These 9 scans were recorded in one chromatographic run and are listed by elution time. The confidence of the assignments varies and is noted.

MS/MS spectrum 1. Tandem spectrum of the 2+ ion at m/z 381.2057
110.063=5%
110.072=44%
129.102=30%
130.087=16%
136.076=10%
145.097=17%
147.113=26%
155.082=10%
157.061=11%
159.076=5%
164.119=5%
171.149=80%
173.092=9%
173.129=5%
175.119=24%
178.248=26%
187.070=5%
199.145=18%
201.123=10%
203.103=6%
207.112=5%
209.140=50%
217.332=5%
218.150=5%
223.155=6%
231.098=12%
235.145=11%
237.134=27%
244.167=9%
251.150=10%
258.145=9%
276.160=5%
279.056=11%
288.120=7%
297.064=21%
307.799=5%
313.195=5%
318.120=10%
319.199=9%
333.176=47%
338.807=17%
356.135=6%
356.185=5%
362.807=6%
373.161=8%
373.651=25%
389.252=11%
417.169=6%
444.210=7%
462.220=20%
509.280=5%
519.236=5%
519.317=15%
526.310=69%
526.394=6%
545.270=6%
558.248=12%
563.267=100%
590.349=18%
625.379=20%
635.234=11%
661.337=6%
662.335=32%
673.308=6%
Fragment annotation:
129.10: y1-H2O
130.09: y1-NH3
147.11: y1
171.15: a2
199.15: b2
258.15: y2-H2O
288.12: internal TEG
333.18: y3
444.21: y4-H2O
462.22: y4
563.27: y5
662.34: y6
Match: VVTEGEK [confident]
Modifications: none | Calculated monoisotopic mass: 760.3967 Da | Share of listed intensity explained: 37% | Residues the ladder does not order: G5-E6

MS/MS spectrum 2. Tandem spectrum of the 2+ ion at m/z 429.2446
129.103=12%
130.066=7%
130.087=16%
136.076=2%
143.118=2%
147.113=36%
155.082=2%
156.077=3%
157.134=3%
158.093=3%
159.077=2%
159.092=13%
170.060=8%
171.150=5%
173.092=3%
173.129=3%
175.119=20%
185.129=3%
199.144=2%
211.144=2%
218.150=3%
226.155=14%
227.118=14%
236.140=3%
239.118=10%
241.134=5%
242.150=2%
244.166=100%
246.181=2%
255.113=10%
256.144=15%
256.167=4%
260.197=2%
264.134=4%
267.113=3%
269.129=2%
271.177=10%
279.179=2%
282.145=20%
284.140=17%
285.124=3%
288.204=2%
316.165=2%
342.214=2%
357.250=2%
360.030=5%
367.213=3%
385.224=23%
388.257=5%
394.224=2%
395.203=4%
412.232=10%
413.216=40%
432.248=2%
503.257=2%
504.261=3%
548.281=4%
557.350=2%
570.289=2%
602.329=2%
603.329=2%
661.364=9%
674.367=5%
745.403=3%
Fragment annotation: no assignments
Match: not identified

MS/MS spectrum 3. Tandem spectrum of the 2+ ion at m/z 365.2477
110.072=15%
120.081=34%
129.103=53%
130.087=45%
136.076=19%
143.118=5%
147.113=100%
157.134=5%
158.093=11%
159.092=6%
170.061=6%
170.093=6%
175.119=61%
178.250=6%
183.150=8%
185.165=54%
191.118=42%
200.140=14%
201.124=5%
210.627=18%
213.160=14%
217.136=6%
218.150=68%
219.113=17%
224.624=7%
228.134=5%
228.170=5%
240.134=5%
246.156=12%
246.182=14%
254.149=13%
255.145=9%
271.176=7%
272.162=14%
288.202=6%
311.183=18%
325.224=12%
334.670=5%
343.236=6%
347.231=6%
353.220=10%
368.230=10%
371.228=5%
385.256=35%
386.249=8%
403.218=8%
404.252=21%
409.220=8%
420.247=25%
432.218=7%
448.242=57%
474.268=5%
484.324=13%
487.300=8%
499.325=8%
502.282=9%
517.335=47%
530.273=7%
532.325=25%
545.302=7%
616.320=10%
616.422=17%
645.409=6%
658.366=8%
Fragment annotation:
129.10: y1-H2O
130.09: y1-NH3
147.11: y1
185.17: a2
213.16: b2
228.17: y2-H2O
246.18: y2
254.15: internal IGT-H2O
272.16: internal IGT
347.23: y3
371.23: internal VIGT
404.25: y4
499.33: y5-H2O
517.34: y5
Match: IVIGTVK [leaning] or IVLGTVK [doubtful]
Leucine and isoleucine cannot be told apart here.
Probable second peptide in the scan: RPGHIFPLR (3+), giving y1 175.12, y2 288.20, b3 311.18, y3 385.26, b4 448.24, y4 532.33, y5 645.41

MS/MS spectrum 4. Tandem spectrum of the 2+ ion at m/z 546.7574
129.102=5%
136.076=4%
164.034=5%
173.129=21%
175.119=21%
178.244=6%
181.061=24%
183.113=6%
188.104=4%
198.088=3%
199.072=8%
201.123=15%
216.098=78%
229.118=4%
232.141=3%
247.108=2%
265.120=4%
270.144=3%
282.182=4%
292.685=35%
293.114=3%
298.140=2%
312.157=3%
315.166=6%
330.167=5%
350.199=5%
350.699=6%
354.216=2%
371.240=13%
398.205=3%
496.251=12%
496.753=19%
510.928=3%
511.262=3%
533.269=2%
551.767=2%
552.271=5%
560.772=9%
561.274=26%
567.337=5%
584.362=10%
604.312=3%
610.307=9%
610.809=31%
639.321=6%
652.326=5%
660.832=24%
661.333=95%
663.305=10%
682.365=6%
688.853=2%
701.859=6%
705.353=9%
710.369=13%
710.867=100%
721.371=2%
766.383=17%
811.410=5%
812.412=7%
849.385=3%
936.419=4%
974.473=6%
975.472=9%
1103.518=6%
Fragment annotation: no assignments
Match: unknown

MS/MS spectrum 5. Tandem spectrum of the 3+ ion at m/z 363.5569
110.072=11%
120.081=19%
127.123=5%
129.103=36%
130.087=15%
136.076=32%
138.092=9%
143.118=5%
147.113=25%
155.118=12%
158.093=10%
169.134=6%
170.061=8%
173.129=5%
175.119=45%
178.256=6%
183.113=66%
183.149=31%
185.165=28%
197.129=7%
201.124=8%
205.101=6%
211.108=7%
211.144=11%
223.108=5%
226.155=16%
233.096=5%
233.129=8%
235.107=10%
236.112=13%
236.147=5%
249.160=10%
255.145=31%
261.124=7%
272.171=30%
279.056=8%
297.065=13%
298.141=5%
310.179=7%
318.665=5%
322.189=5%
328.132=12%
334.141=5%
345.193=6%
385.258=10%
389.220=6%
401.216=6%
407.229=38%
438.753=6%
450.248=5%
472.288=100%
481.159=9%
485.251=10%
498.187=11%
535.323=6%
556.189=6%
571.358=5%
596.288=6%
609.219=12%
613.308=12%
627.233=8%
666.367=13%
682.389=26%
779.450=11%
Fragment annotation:
129.10: y1-H2O
130.09: y1-NH3
136.08: imm. Y
147.11: y1
185.17: a2
310.18: y2
389.22: y3-H2O
407.23: y3
438.75: y7++
535.32: y4
666.37: y5
779.45: y6
Match: IVPIMKPYK [confident]
Modifications: none | Calculated monoisotopic mass: 1087.6464 Da | Share of listed intensity explained: 24% | Residues the ladder does not order: I1-V2

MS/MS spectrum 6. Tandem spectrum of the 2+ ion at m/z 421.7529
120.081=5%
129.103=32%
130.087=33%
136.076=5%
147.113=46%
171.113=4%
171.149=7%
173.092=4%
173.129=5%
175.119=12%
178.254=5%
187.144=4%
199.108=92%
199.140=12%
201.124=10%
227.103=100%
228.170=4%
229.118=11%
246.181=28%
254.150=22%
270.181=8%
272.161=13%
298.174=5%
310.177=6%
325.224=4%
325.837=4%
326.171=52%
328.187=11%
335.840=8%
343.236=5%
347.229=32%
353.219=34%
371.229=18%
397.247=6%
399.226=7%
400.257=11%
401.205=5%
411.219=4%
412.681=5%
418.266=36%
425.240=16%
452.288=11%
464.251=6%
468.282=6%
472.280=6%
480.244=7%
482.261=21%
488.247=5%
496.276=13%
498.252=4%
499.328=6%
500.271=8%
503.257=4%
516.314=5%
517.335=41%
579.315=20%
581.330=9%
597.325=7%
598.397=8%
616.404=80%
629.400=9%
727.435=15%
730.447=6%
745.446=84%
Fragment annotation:
129.10: y1-H2O
130.09: y1-NH3
147.11: y1
171.11: b2
228.17: y2-H2O
246.18: y2
325.22: y3-H2O
328.19: y6-NH3++
343.24: y3
472.28: a5
482.26: b5-H2O
500.27: b5
579.32: b6-H2O
597.33: b6
Match: GLITDPVK [tentative]

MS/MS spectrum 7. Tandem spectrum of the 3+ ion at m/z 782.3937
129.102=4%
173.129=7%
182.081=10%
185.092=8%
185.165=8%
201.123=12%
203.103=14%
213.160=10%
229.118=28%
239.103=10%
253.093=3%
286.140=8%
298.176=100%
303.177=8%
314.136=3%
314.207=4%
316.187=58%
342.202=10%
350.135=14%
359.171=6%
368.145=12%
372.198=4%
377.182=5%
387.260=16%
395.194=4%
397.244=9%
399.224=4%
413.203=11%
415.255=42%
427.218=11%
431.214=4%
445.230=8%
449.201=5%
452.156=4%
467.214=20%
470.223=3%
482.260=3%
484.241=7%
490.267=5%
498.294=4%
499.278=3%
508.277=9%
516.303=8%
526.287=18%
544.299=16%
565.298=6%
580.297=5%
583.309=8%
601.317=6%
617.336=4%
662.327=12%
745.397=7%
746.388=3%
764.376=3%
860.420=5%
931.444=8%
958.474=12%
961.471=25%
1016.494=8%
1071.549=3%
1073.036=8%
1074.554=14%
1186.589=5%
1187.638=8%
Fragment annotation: no assignments
Match: not identified
Some peaks fit a peptide that may have been co-isolated: FTQLITDQGGQVTR (2+), giving b3 377.18, b4 490.27, y6 617.34, y7 745.40, y8 860.42, y9 961.47, y10 1074.55, y11 1187.64

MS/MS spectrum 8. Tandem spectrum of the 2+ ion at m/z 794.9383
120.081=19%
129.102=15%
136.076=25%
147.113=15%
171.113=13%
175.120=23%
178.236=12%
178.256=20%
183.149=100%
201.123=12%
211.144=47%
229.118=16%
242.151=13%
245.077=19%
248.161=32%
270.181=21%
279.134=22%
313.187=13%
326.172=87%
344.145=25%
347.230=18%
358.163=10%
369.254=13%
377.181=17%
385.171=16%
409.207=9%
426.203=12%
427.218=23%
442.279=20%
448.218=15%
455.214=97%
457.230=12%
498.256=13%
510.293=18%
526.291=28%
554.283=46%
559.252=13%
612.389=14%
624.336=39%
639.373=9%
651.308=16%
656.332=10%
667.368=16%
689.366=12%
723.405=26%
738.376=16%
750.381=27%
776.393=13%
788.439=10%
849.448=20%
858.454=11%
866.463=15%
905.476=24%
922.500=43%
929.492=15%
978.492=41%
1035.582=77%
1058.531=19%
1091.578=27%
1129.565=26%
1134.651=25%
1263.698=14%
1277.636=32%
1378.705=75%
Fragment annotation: no assignments
Match: no reliable match
Some peaks fit a peptide that may have been co-isolated: LPTGEIEVVAEEFR (2+), giving y1 175.12, b2 211.14, b5 498.26, y5 651.31, y6 750.38, y7 849.45, y8 978.49, y9 1091.58, y11 1277.64

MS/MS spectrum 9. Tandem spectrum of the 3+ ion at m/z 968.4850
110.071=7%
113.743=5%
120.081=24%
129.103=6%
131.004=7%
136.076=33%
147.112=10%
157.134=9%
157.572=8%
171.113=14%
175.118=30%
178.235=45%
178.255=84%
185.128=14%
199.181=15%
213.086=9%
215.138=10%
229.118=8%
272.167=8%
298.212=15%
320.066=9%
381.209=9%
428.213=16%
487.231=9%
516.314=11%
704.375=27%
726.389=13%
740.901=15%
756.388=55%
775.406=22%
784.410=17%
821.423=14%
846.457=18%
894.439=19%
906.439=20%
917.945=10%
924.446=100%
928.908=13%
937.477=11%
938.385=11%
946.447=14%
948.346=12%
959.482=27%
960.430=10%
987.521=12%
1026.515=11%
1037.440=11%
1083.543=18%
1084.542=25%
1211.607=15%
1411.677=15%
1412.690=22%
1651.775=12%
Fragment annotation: no assignments
Match: unassigned

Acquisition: The sample derives from Moorella thermoacetica ATCC 39073. The sample: strain: ATCC 39073. The sample was digested using trypsin. Spectra from Orbitrap Fusion Lumos, fragmentation method HCD.